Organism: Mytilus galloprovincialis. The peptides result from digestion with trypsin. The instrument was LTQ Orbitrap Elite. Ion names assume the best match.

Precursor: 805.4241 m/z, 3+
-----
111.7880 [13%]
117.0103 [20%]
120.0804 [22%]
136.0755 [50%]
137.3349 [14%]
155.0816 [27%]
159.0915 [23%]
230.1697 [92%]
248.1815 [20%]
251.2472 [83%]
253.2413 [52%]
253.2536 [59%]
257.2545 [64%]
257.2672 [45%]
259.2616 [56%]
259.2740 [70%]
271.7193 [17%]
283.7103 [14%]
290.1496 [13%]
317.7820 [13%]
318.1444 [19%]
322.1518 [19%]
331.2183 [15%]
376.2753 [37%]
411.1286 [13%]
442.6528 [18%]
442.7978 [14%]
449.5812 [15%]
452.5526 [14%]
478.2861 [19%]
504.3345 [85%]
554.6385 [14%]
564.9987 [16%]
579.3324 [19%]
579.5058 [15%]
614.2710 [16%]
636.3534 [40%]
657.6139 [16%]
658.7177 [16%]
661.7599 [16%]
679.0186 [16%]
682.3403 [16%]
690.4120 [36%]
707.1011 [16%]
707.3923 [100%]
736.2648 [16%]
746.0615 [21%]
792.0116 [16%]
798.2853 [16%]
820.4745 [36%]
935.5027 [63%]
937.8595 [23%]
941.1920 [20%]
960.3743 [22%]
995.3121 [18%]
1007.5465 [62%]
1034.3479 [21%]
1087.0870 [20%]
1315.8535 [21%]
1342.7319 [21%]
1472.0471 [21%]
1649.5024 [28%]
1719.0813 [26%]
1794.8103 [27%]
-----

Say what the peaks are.
- y1 +K[TMT6plex], 376.2753
- y2 +Q, 504.3345
- y3 +W, 690.4120
- y6 +PGY, 1007.5465
- b1 +[TMT6plex]-T, 331.2183
- b2 +F, 478.2861
- b3 +T, 579.3324
- b4 +G, 636.3534
- b5 +A, 707.3923
- b6 +I, 820.4745
- b7 +D, 935.5027
- internal PGY, 318.1444
- imm F, 120.0804
- imm Y, 136.0755
- imm W, 159.0915
- intact tag, 230.1697

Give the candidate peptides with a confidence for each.
[TMT6plex]-TFTGAIDTEELPGYWQK[TMT6plex] (almost certain, 99%)

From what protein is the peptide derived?
Uncharacterized protein (MGAL_10B011842, A0A8B6EKA5), residues 75 to 91.